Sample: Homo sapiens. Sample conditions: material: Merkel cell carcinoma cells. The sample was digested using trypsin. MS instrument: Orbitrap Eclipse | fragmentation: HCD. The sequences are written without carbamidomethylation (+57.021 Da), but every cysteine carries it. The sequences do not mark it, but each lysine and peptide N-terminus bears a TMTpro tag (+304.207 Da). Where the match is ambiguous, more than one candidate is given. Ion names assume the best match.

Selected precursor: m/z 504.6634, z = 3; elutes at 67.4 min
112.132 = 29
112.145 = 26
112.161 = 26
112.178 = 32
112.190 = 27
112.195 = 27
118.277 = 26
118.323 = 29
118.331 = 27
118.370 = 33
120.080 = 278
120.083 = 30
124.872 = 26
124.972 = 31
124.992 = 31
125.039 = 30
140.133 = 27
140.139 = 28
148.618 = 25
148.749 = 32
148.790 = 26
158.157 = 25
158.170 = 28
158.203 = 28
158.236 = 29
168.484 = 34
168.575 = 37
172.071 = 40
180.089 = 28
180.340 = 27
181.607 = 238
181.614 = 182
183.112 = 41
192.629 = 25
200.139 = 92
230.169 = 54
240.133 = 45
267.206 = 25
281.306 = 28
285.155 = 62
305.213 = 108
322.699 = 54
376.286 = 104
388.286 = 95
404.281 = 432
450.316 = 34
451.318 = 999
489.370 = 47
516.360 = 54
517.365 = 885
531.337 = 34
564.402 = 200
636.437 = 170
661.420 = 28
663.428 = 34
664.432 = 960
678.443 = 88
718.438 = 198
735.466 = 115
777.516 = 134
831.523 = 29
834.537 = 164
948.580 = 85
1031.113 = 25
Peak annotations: 120.080 is immonium F, 172.071 is int(GN), 285.155 is int(LGN), 305.213 is whole tag, 376.286 is a1, 404.281 is b1, 451.318 is y1, 489.370 is a2, 517.365 is b2, 564.402 is y2, 636.437 is a3, 661.420 is y3-NH3, 664.432 is b3, 678.443 is y3, 718.438 is y4-NH3, 735.466 is y4, 777.516 is b4, 831.523 is y5-NH3, 834.537 is b5, 948.580 is b6
Putative peptide: VLFLGNLK (confidence 99%)
Mods: only the fixed ones | Precursor mass error: -3.2 ppm | Cleavages seen: 7 of 7 | From protein: Coronin-2A (CORO2A, Q92828) | Residues: 228-235 | Protein's organism: Homo sapiens